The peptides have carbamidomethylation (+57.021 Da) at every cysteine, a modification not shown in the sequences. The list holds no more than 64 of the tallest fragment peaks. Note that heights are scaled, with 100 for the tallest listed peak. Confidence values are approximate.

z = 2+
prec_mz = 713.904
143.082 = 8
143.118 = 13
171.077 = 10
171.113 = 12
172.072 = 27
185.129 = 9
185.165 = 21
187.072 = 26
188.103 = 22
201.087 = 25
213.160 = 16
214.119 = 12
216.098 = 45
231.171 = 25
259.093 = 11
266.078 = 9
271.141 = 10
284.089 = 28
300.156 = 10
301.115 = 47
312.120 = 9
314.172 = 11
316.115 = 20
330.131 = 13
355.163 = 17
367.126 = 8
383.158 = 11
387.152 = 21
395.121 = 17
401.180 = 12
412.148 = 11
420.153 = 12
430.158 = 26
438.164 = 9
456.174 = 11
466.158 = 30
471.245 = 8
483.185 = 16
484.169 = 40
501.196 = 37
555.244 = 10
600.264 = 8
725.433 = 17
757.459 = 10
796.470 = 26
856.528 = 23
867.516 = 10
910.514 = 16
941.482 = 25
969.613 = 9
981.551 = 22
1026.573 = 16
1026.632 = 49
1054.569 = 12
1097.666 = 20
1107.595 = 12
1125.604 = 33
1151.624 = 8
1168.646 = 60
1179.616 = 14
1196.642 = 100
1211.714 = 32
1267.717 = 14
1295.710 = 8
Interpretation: NTNAGIVRDLAAVI
Conf.: almost certain, 99%
Monoisotopic mass: 1425.7940 Da
Share of listed intensity explained: 45%
From protein: Malate dehydrogenase, mitochondrial (mdh-2, O02640)
Protein positions: 119-132
Observed mass: 1425.793 Da
Termini: one end was not made by the enzyme
Matched peaks: 188.103 = a2; 213.160 = y2-H2O; 216.098 = b2; 231.171 = y2; 300.156 = int(DLA); 401.180 = b4; 471.245 = b9^2; 757.459 = y7; 856.528 = y8; 941.482 = b9; 969.613 = y9; 1026.573 = a10; 1026.632 = y10; 1054.569 = b10; 1097.666 = y11; 1107.595 = b11-H2O; 1125.604 = b11; 1168.646 = a12; 1179.616 = b12-NH3; 1196.642 = b12; 1211.714 = y12; 1267.717 = a13; 1295.710 = b13

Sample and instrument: The material is from Caenorhabditis elegans. Experimental condition: strain: syp-4::ha(ie29); gfp::cosa-1(meIs8); genotype: HA-tagged SYP-4, GFP-tagged COSA-1; material: meiotic nuclei from germline; time: young adult (48 hours after L1); medium: peptone-enriched nematode growth medium with E. coli OP50; treatment: bait: anti-HA antibody (SYP-4::HA); extract: anti-HA immunoprecipitation, in-gel digestion. Protein digestion was performed with chymotrypsin.